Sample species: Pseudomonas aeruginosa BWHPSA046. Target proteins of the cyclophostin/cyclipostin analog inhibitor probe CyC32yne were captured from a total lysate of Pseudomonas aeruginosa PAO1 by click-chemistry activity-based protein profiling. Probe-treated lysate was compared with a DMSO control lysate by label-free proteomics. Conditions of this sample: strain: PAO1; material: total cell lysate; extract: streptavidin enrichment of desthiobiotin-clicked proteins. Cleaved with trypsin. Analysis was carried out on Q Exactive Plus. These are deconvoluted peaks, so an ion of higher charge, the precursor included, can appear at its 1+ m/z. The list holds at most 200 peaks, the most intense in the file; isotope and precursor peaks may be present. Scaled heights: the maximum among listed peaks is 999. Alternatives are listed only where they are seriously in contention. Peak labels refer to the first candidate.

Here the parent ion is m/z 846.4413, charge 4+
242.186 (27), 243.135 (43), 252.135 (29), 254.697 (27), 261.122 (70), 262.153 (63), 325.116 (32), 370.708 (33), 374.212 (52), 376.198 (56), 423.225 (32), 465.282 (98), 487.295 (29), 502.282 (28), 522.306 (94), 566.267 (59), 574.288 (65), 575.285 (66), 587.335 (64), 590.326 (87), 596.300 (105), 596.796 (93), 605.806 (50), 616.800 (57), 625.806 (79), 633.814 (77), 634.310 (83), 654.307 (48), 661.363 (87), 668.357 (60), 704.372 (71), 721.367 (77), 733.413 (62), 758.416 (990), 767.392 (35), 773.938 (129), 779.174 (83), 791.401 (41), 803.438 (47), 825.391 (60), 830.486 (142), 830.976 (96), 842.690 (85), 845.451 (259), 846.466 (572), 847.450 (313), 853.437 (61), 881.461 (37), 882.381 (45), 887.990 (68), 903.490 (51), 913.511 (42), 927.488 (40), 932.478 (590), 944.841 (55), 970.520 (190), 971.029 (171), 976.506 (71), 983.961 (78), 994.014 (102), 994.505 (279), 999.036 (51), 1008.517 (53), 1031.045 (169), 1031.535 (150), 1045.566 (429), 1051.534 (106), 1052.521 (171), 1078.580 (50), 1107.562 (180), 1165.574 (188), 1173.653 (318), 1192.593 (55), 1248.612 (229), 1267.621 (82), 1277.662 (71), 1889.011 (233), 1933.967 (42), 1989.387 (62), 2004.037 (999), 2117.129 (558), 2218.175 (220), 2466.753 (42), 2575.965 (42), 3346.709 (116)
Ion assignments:
* 262.153 = y2
* 376.198 = y3
* 590.326 = y5
* 661.363 = y6
* 758.416 = y7
* 423.225 = y8++
* 932.478 = y9
* 1045.566 = y10
* 1173.653 = y11
* 587.335 = y11++
* 773.938 = y14++
* 830.486 = y15++
* 887.990 = y16++
* 1889.011 = y17
* 2004.037 = y18
* 2117.129 = y19
* 2218.175 = y20
* 522.306 = b4
* 733.413 = b6
* 994.505 = b8
* 1051.534 = b9
* 1165.574 = b10
* 633.814 = b11++
* 370.708 = y7-H2O++
* 994.014 = y18-NH3++
* 976.506 = b8-H2O
* 574.288 = b10-H2O++
* 1248.612 = b11-H2O
* 983.961 = b17-NH3++
* 242.186 = IK internal
* 374.212 = IM(ox)L internal
* 487.295 = IM(ox)LI internal
* 634.310 = b11++ isotope
Suggested sequence: IITH(cam)PNFNGNTLDNDIM(ox)LIKLSSPATLNSR
Posterior probability: 45%
Lower-ranked matches: (cam)-IITHPNFNGNTLDNDIM(ox)LIKLSSPATLNSR [20%]; something else [35%]
Measured neutral mass: 3381.736 Da